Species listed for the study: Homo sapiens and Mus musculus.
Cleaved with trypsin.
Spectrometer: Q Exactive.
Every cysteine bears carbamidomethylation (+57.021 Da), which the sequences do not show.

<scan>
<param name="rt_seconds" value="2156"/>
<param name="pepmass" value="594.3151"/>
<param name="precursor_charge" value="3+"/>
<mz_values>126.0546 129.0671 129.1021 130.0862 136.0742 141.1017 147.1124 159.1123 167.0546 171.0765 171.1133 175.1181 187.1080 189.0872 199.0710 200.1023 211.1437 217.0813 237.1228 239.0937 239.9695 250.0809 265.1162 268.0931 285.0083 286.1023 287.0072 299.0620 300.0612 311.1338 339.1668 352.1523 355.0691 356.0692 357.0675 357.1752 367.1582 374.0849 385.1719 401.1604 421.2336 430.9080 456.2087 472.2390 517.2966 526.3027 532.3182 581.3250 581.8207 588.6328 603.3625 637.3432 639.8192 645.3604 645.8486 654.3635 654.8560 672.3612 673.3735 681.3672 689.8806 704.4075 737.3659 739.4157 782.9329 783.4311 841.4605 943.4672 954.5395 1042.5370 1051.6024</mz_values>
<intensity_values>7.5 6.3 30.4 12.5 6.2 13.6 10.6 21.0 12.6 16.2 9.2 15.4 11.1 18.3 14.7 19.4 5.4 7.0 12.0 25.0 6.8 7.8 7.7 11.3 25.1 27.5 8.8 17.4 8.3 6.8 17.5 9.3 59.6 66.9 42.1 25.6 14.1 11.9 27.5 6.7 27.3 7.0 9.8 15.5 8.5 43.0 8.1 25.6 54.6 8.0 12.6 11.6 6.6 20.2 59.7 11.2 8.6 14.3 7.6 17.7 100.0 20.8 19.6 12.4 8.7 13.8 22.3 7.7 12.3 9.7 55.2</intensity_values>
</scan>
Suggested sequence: ESSVAQQPLHTAQKTR, probability 99%
Error: +0.4 ppm | Explained intensity: 54% | Protein match: Glutamyl-tRNA(Gln) amidotransferase subunit B, mitochondrial (GATB, O75879) | Location: 42-57 | Species: Homo sapiens | Peptide ends: one end was not made by the enzyme | Order not shown by the fragments: E1-S2, Q13-T15
Assigned peaks:
y12^2+ 689.8806
y11-17^2+ 645.8486
y9 1051.6024
y10-17^2+ 581.8207
y9^2+ 526.3027
b4-18 385.1719
b3-18 286.1023
y7^2+ 421.2336
y10-18^2+ 581.3250
y7 841.4605
int(SV-28) 159.1123
y6 704.4075
y11-18^2+ 645.3604
int(AQ) 200.1023
a2 189.0872
y12-17^2+ 681.3672
y1 175.1181
b2-18 199.0710
y14^2+ isotope 783.4311
y5 603.3625
y13^2+ 739.4157
y8 954.5395
y11^2+ 654.3635
int(SV) 187.1080
b5-18 456.2087
int(VA) 171.1133
y14^2+ 782.9329
y9-18^2+ 517.2966
y4 532.3182
parent-17^3+ 588.6328
b2 217.0813
int(PL) 211.1437